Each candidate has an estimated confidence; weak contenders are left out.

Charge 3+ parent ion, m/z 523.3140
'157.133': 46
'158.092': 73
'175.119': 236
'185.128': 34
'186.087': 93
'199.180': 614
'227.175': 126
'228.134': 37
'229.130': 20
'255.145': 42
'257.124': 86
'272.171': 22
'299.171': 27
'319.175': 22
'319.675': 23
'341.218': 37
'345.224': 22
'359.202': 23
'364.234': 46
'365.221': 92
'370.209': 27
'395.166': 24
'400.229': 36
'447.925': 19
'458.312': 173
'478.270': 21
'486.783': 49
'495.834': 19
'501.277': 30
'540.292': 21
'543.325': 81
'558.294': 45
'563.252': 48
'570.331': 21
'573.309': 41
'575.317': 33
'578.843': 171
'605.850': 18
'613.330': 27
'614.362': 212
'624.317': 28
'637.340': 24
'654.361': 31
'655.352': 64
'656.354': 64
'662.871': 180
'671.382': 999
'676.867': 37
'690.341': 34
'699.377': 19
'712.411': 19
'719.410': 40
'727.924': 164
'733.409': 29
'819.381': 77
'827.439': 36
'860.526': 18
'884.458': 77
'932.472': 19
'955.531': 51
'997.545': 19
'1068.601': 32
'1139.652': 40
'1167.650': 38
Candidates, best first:
* LINAAIKDRDIAVR [0.99]
Modified residues: none | Chemical formula: C68H122N22O20 | Theoretical neutral mass: 1566.9206 Da | Precursor error: -0.3 ppm | Share of listed intensity explained: 78% | Cleavages seen: 10 of 13 | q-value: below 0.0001 | Source protein: GatB/YqeY domain protein (SPO1378, Q5LTN5) | Residues: 28-41 | Taxon: Ruegeria pomeroyi | Order not fixed by the main ion series: K7-D8, R9-D10, A12-V13
Ions assigned: 175.119 y1, 345.224 y3, 458.312 y4, 365.221 y6^2, 486.783 y8^2, 543.325 y9^2, 578.843 y10^2, 614.362 y11^2, 671.382 y12^2, 447.925 y12^3, 727.924 y13^2, 227.175 b2, 341.218 b3, 158.092 y1-17, 712.411 y6-17, 827.439 y7-17, 955.531 y8-17, 478.270 y8-17^2, 1139.652 y10-17, 570.331 y10-17^2, 605.850 y11-17^2, 662.871 y12-17^2, 719.410 y13-17^2, 199.180 a2, 157.133 int(AI-28), 185.128 int(AI), 186.087 int(NA), 228.134 int(IN), 257.124 int(NAA), 299.171 int(INA), 370.209 int(INAA), 400.229 int(KDR)
Likely co-fragmented peptide: LLEDGTLER [z=2] - 575.317 y5, 690.341 y6, 819.381 y7, 932.472 y8

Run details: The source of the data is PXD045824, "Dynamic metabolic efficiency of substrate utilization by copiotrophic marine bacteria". Species listed for the study: Alteromonas macleodii and Ruegeria pomeroyi DSS-3. Proteins were digested with trypsin. Instrument = Orbitrap Fusion.